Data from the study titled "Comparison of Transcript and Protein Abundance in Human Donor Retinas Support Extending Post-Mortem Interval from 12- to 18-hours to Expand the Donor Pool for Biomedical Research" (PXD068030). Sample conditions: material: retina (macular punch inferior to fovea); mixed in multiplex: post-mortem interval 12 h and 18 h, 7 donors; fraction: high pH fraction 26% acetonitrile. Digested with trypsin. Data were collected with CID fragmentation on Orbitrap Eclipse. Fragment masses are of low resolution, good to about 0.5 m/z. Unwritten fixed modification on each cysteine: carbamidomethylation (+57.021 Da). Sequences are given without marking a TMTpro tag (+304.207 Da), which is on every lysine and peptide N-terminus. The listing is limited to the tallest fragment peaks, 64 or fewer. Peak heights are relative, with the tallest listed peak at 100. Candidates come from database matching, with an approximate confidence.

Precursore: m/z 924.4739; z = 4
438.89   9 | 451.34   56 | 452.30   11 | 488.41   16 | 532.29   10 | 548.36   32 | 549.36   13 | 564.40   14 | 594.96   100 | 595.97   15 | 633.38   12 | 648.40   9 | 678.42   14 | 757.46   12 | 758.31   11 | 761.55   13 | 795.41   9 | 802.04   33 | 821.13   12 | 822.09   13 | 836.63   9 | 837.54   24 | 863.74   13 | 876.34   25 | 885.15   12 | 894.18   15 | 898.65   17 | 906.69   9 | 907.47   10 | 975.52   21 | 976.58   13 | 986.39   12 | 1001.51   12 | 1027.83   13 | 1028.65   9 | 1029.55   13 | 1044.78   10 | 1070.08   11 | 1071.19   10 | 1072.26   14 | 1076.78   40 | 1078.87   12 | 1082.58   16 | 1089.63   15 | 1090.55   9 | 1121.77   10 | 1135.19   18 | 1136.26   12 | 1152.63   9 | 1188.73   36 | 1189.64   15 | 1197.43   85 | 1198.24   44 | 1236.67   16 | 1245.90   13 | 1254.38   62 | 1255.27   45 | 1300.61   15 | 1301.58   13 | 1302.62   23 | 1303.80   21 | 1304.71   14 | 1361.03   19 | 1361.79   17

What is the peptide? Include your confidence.
AEQQDVNVNPEITALQTMLAECQENLK, 99%

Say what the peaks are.
451.34 (y1); 452.30 (y1+i); 548.36 (y6^2); 564.40 (y2); 594.96 (b8^2); 633.38 (b3); 648.40 (y8^2); 678.42 (y3); 761.55 (b4); 821.13 (y11^2); 876.34 (b5); 885.15 (y12^2); 898.65 (b14-H2O^2); 907.47 (b14^2); 975.52 (b6); 976.58 (b6+i); 1027.83 (y15^2); 1078.87 (b17^2); 1089.63 (b7); 1090.55 (b7+i); 1188.73 (b8); 1189.64 (b8+i); 1197.43 (y18^2); 1254.38 (y19^2); 1300.61 (b21^2); 1302.62 (b9); 1361.03 (y21^2)

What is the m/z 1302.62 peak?
m/z 1302.62 is assigned as b9, that is, the first 9 residues (AEQQDVNVN), charge 1+.

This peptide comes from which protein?
Centrosomal protein of 44 kDa (CEP44, Q9C0F1), residues 223 to 249.

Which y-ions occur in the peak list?
y1, y2, y3, y6, y8, y11, y12, y15, y18, y19 and y21.

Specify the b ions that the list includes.
b3, b4, b5, b6, b7, b8, b9, b14, b17 and b21.